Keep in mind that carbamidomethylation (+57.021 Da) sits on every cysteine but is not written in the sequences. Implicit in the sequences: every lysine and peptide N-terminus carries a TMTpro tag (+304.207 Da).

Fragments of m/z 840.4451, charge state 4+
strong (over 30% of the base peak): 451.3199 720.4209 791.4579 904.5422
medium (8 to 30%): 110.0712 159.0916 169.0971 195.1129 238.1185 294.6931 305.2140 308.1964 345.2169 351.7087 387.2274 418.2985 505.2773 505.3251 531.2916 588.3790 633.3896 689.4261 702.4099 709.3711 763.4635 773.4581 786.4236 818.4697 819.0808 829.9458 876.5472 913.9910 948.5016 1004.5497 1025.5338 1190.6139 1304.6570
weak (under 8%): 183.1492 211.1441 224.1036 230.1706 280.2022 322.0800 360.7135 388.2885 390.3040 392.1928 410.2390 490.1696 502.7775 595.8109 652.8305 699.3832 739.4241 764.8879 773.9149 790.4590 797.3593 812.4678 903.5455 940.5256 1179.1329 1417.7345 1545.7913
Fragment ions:
m/z 451.3199: y1 +K
m/z 588.3790: y2 +H
m/z 294.6931: y2²⁺
m/z 689.4261: y3 +T
m/z 345.2169: y3²⁺
m/z 818.4697: y4 +E
m/z 1004.5497: y5 +W
m/z 502.7775: y5²⁺
m/z 1190.6139: y7 +GE
m/z 595.8109: y7²⁺
m/z 1304.6570: y8 +N
m/z 652.8305: y8²⁺
m/z 1417.7345: y9 +I
m/z 709.3711: y9²⁺
m/z 1545.7913: y10 +Q
m/z 829.9458: y11²⁺ +I
m/z 913.9910: y13²⁺ +PA
m/z 819.0808: y19³⁺
m/z 418.2985: b1 +I
m/z 505.3251: b2 +S
m/z 633.3896: b3 +Q
m/z 720.4209: b4 +S
m/z 791.4579: b5 +A
m/z 904.5422: b6 +L
m/z 764.8879: y10-NH3²⁺
m/z 948.5016: y14-H3PO4²⁺
m/z 1025.5338: y16-H3PO4²⁺
m/z 1179.1329: y19-H3PO4²⁺
m/z 702.4099: b4-H2O
m/z 390.3040: a1
m/z 763.4635: a5
m/z 876.5472: a6
m/z 169.0971: internal PA
m/z 183.1492: internal LP-CO
m/z 195.1129: internal PP
m/z 211.1441: internal LP
m/z 308.1964: internal LPP
m/z 322.0800: internal PGS(ph)
m/z 410.2390: internal PAIQ
m/z 490.1696: internal PGS(ph)PA
m/z 110.0712: imm. H
m/z 159.0916: imm. W
m/z 305.2140: whole tag
Proposed peptide: ISQSALPPLPGS(ph)PAIQINGEWETHK [99%]
PTMs: phosphorylation on S12
Elemental formula: C136[13C]14H239N34[15N]4O46P
Precursor mass error: -3.2 ppm
Share of listed intensity explained: 80%
Bond coverage: 17 of 24
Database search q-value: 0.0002
From protein: Rho GTPase-activating protein 12 (ARHGAP12, Q8IWW6)
Protein positions: 251-275
Taxon: Homo sapiens
Observed mass: 3357.751 Da

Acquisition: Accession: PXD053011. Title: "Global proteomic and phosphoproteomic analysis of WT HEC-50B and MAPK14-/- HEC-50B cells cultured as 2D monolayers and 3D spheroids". The sample analysed here came from Homo sapiens. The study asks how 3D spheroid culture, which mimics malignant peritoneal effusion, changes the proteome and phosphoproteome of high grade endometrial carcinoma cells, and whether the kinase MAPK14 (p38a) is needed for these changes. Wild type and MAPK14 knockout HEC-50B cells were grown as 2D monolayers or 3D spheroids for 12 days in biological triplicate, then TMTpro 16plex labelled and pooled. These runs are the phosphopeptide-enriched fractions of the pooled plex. Experimental condition: strain: HEC-50B; material: cells; time: 12 days culture; extract: phosphopeptides (Fe-NTA enrichment); mixed conditions: wild type and MAPK14 knockout, 2D monolayer and 3D spheroid; fraction: 1. Digested with trypsin. Fragmentation by HCD; spectra measured on Orbitrap Exploris 480.